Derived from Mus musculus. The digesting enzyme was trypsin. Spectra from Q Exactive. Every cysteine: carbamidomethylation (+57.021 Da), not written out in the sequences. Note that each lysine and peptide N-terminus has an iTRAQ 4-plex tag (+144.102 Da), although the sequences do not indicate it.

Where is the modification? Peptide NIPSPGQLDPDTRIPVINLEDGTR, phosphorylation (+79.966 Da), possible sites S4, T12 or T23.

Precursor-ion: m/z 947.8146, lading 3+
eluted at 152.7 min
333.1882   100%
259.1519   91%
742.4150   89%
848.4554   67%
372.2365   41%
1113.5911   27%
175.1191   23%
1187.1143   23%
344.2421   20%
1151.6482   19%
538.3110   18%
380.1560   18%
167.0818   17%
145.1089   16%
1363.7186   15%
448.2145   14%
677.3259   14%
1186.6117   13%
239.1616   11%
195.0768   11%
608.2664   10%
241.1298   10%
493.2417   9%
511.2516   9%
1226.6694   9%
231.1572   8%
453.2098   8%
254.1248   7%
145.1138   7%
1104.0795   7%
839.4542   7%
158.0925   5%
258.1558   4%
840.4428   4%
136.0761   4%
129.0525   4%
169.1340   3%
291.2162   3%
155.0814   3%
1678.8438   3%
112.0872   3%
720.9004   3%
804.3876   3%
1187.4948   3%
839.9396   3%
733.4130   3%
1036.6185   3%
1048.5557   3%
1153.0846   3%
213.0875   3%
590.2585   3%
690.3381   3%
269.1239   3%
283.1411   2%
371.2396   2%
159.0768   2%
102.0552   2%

The peptide is NIPS(+79.97)PGQLDPDTRIPVINLEDGTR, with the modification on S4. S4 accounts for y13++ at 742.4150 and y15++ at 848.4554, which T12 cannot do. Compatible with y3 at 333.1882, y13++ at 742.4150 and y15++ at 848.4554: S4. Not compatible: T23.

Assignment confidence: 99%
Peak labels: 175.1191 (y1), 333.1882 (y3), 448.2145 (y4), 690.3381 (y6), 804.3876 (y7), 1113.5911 (y10), 1226.6694 (y11), 742.4150 (y13++), 848.4554 (y15++), 259.1519 (b1), 372.2365 (b2), 158.0925 (y1-NH3), 258.1558 (y2-H2O), 733.4130 (y13-H2O++), 839.4542 (y15-H2O++), 839.9396 (y15-NH3++), 1186.6117 (y22-H3PO4++), 538.3110 (b4-H3PO4), 1048.5557 (b9-H3PO4), 231.1572 (a1), 344.2421 (a2), 155.0814 (internal-PG), 159.0768 (internal-GT), 213.0875 (internal-DP), 283.1411 (internal-PGQ), 371.2396 (internal-TRI), 511.2516 (internal-PGQLD), 102.0552 (Imm-E), 112.0872 (Imm-R-NH3), 145.1089 (whole tag), 840.4428 (y15-NH3++ 13C), 1187.1143 (y22-H3PO4++ 13C)